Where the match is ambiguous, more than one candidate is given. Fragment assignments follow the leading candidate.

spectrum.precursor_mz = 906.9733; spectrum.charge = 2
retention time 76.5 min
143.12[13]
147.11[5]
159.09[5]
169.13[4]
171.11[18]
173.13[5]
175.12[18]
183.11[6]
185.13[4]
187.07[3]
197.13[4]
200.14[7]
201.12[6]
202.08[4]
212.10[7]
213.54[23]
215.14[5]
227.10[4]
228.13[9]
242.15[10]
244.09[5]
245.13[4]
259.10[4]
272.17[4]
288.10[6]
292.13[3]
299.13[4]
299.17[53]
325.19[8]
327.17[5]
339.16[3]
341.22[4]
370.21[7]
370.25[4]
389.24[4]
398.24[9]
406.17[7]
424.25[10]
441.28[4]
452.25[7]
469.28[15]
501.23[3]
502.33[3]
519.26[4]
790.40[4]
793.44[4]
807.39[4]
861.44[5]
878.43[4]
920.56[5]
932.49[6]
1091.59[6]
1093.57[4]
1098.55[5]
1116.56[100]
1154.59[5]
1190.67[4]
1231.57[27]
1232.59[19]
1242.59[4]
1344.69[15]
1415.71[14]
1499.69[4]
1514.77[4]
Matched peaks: 175.12 [y1]; 790.40 [y6]; 861.44 [y7]; 932.49 [y8]; 1116.56 [y10]; 1231.57 [y11]; 1344.69 [y12]; 1415.71 [y13]; 1514.77 [y14]; 171.11 [b2]; 299.17 [b3]; 398.24 [b4]; 469.28 [b5]; 1098.55 [y10-H2O]; 452.25 [b5-NH3]; 143.12 [a2]; 185.13 [internal AI]; 200.14 [internal QV-CO]; 228.13 [internal QV]; 242.15 [internal LQ]; 327.17 [internal PSAA]; 341.22 [internal LQV]; 370.21 [internal AAIN]; 159.09 [immonium W]
ID: GLQVAIDPSAAINMAWR
Estimated probability: 0.99
Alternative assignments: none
Calculated mass: 1811.9352 Da | Precursor error: -1.8 ppm | Share of listed intensity explained: 62% | Measured neutral mass: 1811.932 Da

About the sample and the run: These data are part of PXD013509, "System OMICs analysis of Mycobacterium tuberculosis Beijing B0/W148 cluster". Origin (species): Mycobacterium tuberculosis. The enzyme used for digestion was trypsin. Mass spectrometer: Q Exactive.